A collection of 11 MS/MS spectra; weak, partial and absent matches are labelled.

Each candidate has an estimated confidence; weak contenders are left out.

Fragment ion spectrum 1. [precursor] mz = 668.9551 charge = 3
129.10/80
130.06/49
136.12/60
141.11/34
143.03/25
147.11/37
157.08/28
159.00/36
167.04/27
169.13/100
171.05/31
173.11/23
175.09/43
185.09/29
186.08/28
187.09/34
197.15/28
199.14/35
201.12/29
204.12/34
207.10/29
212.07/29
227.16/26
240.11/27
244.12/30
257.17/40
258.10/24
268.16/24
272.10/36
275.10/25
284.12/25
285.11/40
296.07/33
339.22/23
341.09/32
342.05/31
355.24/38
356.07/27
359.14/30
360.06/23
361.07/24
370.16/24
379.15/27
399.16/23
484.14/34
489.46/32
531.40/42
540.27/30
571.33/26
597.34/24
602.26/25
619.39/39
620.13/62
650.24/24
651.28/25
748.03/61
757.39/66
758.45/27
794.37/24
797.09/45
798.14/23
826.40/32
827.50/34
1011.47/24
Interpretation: HFGS[+79.9663]SSETFSTHMTLAGK
Chance of being right: 45%
Alternative assignments: HFGSS[+79.9663]SETFSTHMTLAGK (confidence 25%); HFGSSS[+79.9663]ETFSTHMTLAGK (confidence 15%)
Localization is not certain.
Protein match: DmX-like protein 1 (Dmxl1, Q6PNC0); Protein positions: 1826-1843
Identified fragments for the first candidate:
147.11 → y1
204.12 → y2
275.10 → y3
489.46 → y5
757.39 → y7
379.15 → y7^2
597.34 → y11^2
285.11 → b2
143.03 → b2^2
129.10 → y1-H2O
602.26 → y6-H2O
257.17 → a2 or y3-H2O
758.45 → y7 13C

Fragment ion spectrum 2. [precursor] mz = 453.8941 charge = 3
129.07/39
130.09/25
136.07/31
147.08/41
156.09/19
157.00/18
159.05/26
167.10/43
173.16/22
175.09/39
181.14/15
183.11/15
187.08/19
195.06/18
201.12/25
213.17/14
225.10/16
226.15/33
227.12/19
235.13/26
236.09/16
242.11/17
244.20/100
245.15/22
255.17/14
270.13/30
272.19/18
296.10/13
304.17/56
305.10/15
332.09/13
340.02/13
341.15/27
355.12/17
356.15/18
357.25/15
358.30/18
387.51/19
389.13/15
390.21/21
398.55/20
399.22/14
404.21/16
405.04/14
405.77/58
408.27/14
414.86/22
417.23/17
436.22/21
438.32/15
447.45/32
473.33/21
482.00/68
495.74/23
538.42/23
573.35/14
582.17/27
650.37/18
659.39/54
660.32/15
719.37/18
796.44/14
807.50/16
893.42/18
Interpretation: VSLS[+79.9663]PHSTLNPK
Chance of being right: 95%
Mods: phosphorylation on S4; Backbone bonds with an ion: 7 of 11; Protein match: NAC-alpha domain-containing protein 1 (Nacad, Q5SWP3); Protein positions: 1213-1224; Stretches of unproven order: V1-S2, L3-S4, S7-L9
Identified fragments:
147.08 → y1
244.20 → y2
358.30 → y3
659.39 → y6
796.44 → y7
893.42 → y8
447.45 → y8^2
187.08 → b2
129.07 → y1-H2O
226.15 → y2-H2O
341.15 → y3-NH3
482.00 → y9-H3PO4^2
538.42 → y10-H3PO4^2
159.05 → a2
272.19 → a3
660.32 → y6 13C

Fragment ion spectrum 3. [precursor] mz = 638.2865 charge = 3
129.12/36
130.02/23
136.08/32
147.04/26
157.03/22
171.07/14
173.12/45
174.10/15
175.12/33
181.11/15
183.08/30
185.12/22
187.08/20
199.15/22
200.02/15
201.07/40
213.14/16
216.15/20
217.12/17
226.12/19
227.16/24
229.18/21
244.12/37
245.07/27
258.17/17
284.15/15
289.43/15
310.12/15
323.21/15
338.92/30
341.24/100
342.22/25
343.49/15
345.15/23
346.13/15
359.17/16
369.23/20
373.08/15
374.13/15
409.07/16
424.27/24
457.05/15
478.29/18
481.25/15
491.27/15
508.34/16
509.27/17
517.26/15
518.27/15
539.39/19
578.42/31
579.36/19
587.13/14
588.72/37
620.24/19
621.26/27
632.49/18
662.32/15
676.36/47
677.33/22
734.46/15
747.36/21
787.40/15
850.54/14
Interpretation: SQEYLLDEGMAPGT[+79.9663]PPK
Chance of being right: 99%
Mods: phosphorylation on T14; Backbone bonds with an ion: 10 of 16; Protein match: Caskin-1 (Caskin1, Q6P9K8); Protein positions: 728-744; Stretches of unproven order: S1-Q2, Y4-L5, D7-G9, P12-T14
Identified fragments:
147.04 → y1
244.12 → y2
341.24 → y3
676.36 → y6
747.36 → y7
216.15 → b2
345.15 → b3
173.12 → b3^2
621.26 → b5
734.46 → b6
518.27 → b9^2
129.12 → y1-H2O
226.12 → y2-H2O
227.16 → y2-NH3
323.21 → y3-H2O
424.27 → y4-H3PO4
481.25 → y5-H3PO4
578.42 → y6-H3PO4
632.49 → parent-H2O^3
136.08 → immonium Y
677.33 → y6 13C

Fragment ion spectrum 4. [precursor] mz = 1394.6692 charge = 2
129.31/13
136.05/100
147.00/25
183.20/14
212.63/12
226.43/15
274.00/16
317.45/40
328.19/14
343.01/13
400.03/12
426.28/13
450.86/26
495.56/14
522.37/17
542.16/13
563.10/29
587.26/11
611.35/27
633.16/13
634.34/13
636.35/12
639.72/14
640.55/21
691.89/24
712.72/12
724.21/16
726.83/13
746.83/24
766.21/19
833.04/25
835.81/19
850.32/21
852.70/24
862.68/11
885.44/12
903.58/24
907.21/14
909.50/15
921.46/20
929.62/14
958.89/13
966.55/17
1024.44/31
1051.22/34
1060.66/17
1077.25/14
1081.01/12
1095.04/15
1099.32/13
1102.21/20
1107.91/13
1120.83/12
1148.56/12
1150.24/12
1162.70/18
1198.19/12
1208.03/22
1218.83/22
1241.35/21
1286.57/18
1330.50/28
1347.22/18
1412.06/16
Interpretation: not identified

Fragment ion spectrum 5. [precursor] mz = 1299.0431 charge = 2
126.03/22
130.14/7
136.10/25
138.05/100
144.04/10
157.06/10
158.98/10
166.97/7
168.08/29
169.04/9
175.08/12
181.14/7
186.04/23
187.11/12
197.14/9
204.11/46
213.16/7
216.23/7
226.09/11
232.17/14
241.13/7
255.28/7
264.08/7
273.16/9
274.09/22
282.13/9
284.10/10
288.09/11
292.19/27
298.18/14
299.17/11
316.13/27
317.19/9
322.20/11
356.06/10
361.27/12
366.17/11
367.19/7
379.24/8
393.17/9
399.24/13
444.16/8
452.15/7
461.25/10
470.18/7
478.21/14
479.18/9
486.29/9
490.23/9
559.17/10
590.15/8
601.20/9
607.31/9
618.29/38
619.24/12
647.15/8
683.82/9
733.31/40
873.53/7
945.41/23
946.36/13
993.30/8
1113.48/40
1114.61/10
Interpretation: EWYQSTIPQSPS[+79.9663]PAPDDQEEGR
Chance of being right: 65%
Alternative assignments: EWYQSTIPQS[+79.9663]PSPAPDDQEEGR (confidence 30%)
Localization is not certain.
Protein match: 3',5'-cyclic-AMP phosphodiesterase 4D (Pde4d, Q01063); Protein positions: 645-666
Identified fragments for the first candidate:
175.08 → y1
232.17 → y2
361.27 → y3
490.23 → y4
618.29 → y5
733.31 → y6
945.41 → y8
1113.48 → y10
316.13 → b2
479.18 → b3
607.31 → b4
157.06 → y1-H2O
683.82 → y13-H3PO4^2
298.18 → b2-H2O
461.25 → b3-H2O
590.15 → b4-NH3
288.09 → a2
136.10 → immonium Y
158.98 → immonium W
619.24 → y5 13C
946.36 → y8 13C
1114.61 → y10 13C

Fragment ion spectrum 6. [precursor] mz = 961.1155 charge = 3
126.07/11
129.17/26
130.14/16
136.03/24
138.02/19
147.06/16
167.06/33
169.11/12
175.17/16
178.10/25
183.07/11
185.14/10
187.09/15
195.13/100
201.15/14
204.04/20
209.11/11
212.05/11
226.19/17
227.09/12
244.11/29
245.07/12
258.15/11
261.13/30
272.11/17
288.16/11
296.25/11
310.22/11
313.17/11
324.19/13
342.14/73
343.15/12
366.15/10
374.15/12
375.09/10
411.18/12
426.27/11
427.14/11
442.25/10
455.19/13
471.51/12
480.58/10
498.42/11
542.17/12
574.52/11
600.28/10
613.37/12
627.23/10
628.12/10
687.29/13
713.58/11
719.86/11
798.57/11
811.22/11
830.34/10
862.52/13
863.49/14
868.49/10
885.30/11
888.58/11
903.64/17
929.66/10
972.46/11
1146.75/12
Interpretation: no reliable match

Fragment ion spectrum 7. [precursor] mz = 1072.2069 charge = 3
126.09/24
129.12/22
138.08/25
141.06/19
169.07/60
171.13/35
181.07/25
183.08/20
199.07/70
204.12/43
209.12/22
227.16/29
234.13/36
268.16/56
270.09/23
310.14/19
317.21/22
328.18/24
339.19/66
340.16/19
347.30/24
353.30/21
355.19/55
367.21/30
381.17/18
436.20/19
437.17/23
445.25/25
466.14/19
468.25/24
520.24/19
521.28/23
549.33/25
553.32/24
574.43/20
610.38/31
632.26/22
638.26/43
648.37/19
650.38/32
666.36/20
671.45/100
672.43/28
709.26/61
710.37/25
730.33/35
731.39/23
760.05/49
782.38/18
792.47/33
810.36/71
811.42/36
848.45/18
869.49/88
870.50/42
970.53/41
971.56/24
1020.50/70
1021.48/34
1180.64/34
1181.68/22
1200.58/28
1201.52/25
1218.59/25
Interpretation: not identified

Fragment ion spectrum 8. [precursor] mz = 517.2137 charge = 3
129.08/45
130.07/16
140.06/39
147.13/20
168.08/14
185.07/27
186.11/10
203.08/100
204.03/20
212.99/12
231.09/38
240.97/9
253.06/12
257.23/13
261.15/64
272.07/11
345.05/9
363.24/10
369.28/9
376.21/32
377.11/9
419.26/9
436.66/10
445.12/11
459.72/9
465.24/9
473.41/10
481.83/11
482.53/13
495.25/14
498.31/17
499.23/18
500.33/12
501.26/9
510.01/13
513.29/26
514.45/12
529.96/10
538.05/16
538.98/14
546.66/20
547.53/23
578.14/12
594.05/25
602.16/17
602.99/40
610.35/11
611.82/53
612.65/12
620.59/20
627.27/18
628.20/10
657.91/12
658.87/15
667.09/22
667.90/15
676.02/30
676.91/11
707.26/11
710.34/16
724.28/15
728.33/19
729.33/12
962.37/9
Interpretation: TEEERT[+79.9663]PNHDGGK
Chance of being right: 98%
Mods: phosphorylation on T6; Backbone bonds with an ion: 6 of 12; Protein match: Neural cell adhesion molecule 1 (Ncam1, P13595); Protein positions: 783-795; Stretches of unproven order: T1-E2, E3-T6, P7-N8
Identified fragments:
147.13 → y1
261.15 → y3
376.21 → y4
513.29 → y5
257.23 → y5^2
724.28 → y7
231.09 → b2
129.08 → y1-H2O
495.25 → y5-H2O
728.33 → b6-H3PO4
203.08 → a2
627.27 → y6 or b5-H2O
377.11 → y4 13C
729.33 → b6-H3PO4 13C

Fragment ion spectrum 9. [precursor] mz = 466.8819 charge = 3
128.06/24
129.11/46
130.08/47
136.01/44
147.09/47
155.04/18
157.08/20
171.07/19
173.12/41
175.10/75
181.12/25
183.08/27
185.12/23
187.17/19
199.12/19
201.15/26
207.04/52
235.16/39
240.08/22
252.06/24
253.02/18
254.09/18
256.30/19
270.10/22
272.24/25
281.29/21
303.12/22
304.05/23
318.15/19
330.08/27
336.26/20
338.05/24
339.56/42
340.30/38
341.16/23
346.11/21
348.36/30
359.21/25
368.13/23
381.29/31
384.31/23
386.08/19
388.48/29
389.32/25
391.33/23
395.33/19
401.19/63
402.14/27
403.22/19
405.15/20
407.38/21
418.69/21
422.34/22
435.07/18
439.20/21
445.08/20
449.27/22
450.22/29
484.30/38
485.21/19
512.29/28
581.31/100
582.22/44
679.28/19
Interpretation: VTSFSTPPT[+79.9663]PER
Chance of being right: 60%
Alternative assignments: VTSFS[+79.9663]TPPTPER (confidence 15%); VTSFST[+79.9663]PPTPER (confidence 15%); VTS[+79.9663]FSTPPTPER (confidence 5%)
Localization is not certain.
Protein match: Uncharacterized protein KIAA0930 homolog (Q3UE31); Protein positions: 285-296
Identified fragments for the first candidate:
175.10 → y1
304.05 → y2
401.19 → y3
679.28 → y5
439.20 → y7^2
201.15 → b2
435.07 → b4
484.30 → y4-H3PO4
581.31 → y5-H3PO4
183.08 → b2-H2O
270.10 → b3-H2O
173.12 → a2

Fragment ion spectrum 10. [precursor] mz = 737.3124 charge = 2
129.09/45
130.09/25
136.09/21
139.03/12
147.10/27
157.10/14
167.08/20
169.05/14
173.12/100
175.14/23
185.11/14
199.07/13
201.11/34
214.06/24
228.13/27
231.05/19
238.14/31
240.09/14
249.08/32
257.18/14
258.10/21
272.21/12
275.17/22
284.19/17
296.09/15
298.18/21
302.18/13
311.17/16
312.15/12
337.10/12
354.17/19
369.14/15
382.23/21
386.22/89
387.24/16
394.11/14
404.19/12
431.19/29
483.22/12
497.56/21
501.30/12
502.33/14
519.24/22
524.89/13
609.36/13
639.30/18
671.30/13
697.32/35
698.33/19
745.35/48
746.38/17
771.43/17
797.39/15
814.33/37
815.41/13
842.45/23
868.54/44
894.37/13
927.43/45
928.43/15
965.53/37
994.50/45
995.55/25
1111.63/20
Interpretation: TVTM[+15.9949]IS[+79.9663]PEDEQK
Chance of being right: 98%
Mods: oxidation on M4 and phosphorylation on S6; Backbone bonds with an ion: 7 of 11; Protein match: Uncharacterized protein KIAA0513 (Kiaa0513, Q8R0A7); Protein positions: 270-281; Stretches of unproven order: T1-V2, M4-S6, P7-E8
Identified fragments:
147.10 → y1
275.17 → y2
404.19 → y3
519.24 → y4
745.35 → y6
201.11 → b2
302.18 → b3
129.09 → y1-H2O
257.18 → y2-H2O
258.10 → y2-NH3
386.22 → y3-H2O
814.33 → y7-H3PO4
927.43 → y8-H3PO4
284.19 → b3-H2O
431.19 → b4-H2O
173.12 → a2
387.24 → y3-H2O 13C
746.38 → y6 13C
815.41 → y7-H3PO4 13C
928.43 → y8-H3PO4 13C

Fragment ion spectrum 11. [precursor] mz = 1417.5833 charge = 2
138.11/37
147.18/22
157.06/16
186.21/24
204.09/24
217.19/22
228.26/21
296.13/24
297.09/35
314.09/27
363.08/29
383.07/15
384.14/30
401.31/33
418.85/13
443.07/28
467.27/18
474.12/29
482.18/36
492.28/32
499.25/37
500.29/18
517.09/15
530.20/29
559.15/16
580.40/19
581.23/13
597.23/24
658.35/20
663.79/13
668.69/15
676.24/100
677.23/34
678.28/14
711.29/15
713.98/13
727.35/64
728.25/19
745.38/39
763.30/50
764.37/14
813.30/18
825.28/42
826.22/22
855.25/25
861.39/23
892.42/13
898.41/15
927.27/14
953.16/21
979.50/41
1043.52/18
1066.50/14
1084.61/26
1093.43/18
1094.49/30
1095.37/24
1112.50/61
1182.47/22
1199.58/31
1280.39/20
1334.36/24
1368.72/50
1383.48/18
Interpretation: no confident match

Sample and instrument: The sample is from Mus musculus. Measured on Orbitrap Fusion Lumos. Fragment m/z values are accurate only to about 0.5.